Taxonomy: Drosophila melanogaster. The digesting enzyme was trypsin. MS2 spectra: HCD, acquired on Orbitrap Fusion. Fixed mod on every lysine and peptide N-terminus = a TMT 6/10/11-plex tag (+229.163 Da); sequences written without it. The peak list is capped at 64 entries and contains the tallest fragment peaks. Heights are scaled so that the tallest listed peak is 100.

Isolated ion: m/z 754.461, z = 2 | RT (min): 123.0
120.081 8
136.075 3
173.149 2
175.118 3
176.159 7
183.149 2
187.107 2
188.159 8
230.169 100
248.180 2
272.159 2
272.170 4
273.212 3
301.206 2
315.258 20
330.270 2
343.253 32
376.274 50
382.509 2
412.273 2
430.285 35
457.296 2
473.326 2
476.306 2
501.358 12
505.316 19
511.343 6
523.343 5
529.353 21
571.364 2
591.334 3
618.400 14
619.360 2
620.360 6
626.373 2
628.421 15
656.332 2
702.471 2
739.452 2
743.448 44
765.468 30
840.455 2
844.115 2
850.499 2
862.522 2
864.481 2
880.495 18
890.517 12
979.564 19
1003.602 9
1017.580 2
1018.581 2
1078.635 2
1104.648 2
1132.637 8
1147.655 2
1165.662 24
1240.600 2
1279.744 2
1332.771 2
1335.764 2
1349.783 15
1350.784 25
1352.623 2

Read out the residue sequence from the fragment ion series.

The precursor sits at m/z 754.461 with charge 2+, so the neutral mass is 1506.907 Da.

y-ion series, C-terminus onward, starting at 19.018 (water plus a proton):
y1 376.274: +357.256 = K(+229.16)
y2 505.316: +129.042 = E
y3 618.400: +113.084 = L/I
y4 765.468: +147.068 = F
y5 880.495: +115.027 = D
y6 979.564: +99.069 = V
y7 1078.635: +99.071 = V
y8 1165.662: +87.027 = S
From the final y ion to the full peptide (MH+): 342.25 = L/I with the terminal +229.16

b-ion series, N-terminus onward, starting at 1.007 (a proton):
b1 343.253: +342.246 = L/I with the terminal +229.16
b2 430.285: +87.032 = S
b3 529.353: +99.068 = V
b4 628.421: +99.068 = V
b5 743.448: +115.027 = D
b6 890.517: +147.069 = F
b7 1003.602: +113.085 = L/I
b8 1132.637: +129.035 = E
Step from the last b ion to MH+ less water: 357.27 = K(+229.16)

The matched sequence, ISVVDFLEK, has a theoretical mass of 1506.906 Da. The ladders do not distinguish L from I.

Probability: 99%
Fragment ions: 120.081 Imm-F, 187.107 internal SV, 230.169 tag ion, 315.258 a1, 343.253 b1, 376.274 y1, 412.273 b2-18, 430.285 b2, 501.358 a3, 505.316 y2, 511.343 b3-18, 529.353 b3, 618.400 y3, 628.421 b4, 743.448 b5, 765.468 y4, 862.522 a6, 880.495 y5, 890.517 b6, 979.564 y6, 1003.602 b7, 1078.635 y7, 1104.648 a8, 1132.637 b8, 1147.655 y8-18, 1165.662 y8